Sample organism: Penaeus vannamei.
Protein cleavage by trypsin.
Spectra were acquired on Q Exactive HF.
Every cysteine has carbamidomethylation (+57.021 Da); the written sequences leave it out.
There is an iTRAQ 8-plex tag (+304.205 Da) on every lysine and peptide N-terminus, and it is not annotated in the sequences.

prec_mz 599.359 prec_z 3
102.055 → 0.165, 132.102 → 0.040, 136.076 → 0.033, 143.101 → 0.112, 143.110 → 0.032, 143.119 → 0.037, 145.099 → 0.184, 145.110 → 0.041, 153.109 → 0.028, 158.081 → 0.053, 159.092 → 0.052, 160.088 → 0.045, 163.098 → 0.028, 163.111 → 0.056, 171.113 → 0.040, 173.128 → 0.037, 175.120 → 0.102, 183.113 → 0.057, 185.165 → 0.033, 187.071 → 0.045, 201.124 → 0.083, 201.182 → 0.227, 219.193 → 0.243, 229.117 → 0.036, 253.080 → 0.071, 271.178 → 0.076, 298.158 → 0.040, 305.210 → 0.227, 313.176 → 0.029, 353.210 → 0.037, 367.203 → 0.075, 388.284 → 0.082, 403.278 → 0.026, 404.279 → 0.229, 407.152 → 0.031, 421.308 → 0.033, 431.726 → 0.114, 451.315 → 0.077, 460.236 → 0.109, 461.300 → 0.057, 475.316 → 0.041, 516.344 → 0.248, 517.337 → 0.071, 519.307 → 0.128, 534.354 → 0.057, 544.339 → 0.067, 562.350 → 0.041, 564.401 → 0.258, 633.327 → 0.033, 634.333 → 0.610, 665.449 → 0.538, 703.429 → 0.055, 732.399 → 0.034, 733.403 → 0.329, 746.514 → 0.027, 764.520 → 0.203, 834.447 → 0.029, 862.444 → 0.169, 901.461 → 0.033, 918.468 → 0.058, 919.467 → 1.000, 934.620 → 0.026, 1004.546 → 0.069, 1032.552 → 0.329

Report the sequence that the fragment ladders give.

The precursor has m/z 599.359 and charge 3+, which gives a neutral mass of 1795.055 Da.

Starting from water plus a proton (19.018), the y series reads from the C-terminus:
y1 132.102: +113.084 = L/I
y2 564.401: +432.299 = K(+304.21)
y3 665.449: +101.048 = T
y4 764.520: +99.071 = V
y6 934.620: +170.100 = a mass that would fit A + V, or G + L/I
From the last y ion to the intact peptide (MH+): 861.44 = a gap, left open

From a start of one proton (1.007), the b ions read from the N-terminal end:
b1 404.279: +403.272 = V with the terminal +304.21
b2 519.307: +115.028 = D
b3 634.333: +115.026 = D
b4 733.403: +99.070 = V
b5 862.444: +129.041 = E
b6 919.467: +57.023 = G
b7 1032.552: +113.085 = L/I

Matched peptide: VDDVEGLVTKL. Calculated mass: 1795.055 Da. The steps do not tell L from I, so the letters chosen there are not shown by the ladders.

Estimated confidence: firm, 99%
Ion assignments:
- y1, 132.102
- y2, 564.401
- y3, 665.449
- y4, 764.520
- y6, 934.620
- b1, 404.279
- b2, 519.307
- b3, 634.333
- b4, 733.403
- b5, 862.444
- b6, 919.467
- b7, 1032.552
- b6-H2O, 901.461
- a5, 834.447
- GL-CO internal, 143.119
- GL internal, 171.113
- VT-CO internal, 173.128
- VT-H2O internal, 183.113
- EG internal, 187.071
- VT internal, 201.124
- VE internal, 229.117
- TK-H2O internal, 516.344
- TK internal, 534.354
- E immonium, 102.055
- tag ion, 305.210